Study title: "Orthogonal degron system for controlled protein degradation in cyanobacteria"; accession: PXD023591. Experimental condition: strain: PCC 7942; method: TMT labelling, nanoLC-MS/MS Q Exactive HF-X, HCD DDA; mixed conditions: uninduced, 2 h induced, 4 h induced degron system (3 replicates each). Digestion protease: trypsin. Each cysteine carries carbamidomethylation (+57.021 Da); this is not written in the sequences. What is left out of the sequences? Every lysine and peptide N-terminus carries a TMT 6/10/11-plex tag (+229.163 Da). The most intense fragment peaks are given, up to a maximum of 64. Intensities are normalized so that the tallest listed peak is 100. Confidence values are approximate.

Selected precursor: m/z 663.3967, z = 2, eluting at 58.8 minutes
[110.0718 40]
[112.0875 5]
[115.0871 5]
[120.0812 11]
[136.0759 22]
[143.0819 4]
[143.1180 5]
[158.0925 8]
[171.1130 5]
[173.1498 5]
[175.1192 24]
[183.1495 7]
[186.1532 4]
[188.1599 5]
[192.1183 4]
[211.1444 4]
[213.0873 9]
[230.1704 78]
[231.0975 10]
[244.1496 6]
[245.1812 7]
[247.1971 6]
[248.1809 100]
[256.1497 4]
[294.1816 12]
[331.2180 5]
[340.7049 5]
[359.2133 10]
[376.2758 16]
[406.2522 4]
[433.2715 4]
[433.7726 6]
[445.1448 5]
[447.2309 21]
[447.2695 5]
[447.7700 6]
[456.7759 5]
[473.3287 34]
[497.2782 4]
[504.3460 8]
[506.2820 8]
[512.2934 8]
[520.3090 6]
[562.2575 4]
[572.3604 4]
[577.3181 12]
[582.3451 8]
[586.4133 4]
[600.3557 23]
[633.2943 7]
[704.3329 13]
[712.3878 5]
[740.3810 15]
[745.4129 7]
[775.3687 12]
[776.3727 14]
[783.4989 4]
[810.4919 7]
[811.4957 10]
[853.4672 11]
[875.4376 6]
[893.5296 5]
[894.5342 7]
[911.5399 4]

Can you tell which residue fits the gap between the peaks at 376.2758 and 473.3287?
The two peaks differ by 97.0529; this matches proline (P), residue mass 97.0528.

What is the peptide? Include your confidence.
1. EFAYLPK	high, 99%

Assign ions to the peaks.
376.2758 is y1, 473.3287 is y2, 586.4133 is y3, 359.2133 is b1, 506.2820 is b2, 577.3181 is b3, 740.3810 is b4, 853.4672 is b5, 331.2180 is a1, 712.3878 is a4, 120.0812 is immonium F, 136.0759 is immonium Y, 230.1704 is whole tag

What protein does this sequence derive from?
NAD(P)H-quinone oxidoreductase subunit I (ndhI, Q31NJ5), residues 160 to 166.